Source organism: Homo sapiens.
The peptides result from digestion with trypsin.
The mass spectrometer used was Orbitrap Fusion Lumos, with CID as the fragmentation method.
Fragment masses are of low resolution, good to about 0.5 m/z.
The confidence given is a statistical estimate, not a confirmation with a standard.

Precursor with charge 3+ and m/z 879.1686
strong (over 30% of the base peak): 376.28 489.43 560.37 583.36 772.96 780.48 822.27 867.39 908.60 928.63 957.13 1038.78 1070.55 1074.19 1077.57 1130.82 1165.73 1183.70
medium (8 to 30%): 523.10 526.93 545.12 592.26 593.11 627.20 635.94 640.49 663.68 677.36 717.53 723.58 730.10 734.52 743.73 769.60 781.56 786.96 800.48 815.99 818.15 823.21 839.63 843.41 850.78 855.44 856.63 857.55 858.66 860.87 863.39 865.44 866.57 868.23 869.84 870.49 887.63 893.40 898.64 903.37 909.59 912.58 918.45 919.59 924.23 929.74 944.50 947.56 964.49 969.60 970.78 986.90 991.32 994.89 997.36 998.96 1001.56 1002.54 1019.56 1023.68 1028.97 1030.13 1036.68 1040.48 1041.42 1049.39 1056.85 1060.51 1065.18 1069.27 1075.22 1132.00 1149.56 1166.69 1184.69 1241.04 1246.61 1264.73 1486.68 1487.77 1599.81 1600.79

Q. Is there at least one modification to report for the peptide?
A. Yes, the peptide carries a TMT 6/10/11-plex tag on the N-terminus and a TMT 6/10/11-plex tag on K20.

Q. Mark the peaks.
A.
- 376.28: y1 +K[TMT6plex]
- 489.43: y2 +L
- 560.37: y3 +A
- 723.58: y4 +Y
- 780.48: y5 +G
- 908.60: y6 +Q
- 1036.68: y7 +Q
- 1149.56: y8 +L
- 1264.73: y9 +D
- 640.49: b4
- 769.60: b5 +E
- 898.64: b6 +E
- 969.60: b7 +A
- 1070.55: b8 +T
- 1183.70: b9 +L
- 635.94: b10²⁺ +S
- 1599.81: b13 +TDL
- 800.48: b13²⁺
- 928.63: b15²⁺ +QQ
- 957.13: b16²⁺ +G
- 1038.78: b17²⁺ +Y
- 1074.19: b18²⁺ +A
- 1130.82: b19²⁺ +L
- 1019.56: y7-NH3
- 1165.73: b9-H2O
- 1065.18: b18-H2O²⁺
- 781.56: y5 13C
- 909.59: y6 13C
- 970.78: b7 13C
- 1166.69: b9-H2O 13C
- 1184.69: b9 13C
- 1600.79: b13 13C

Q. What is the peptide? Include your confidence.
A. [TMT6plex]-LLALEEATLSTDLQQGYALK[TMT6plex] (confident, 99%)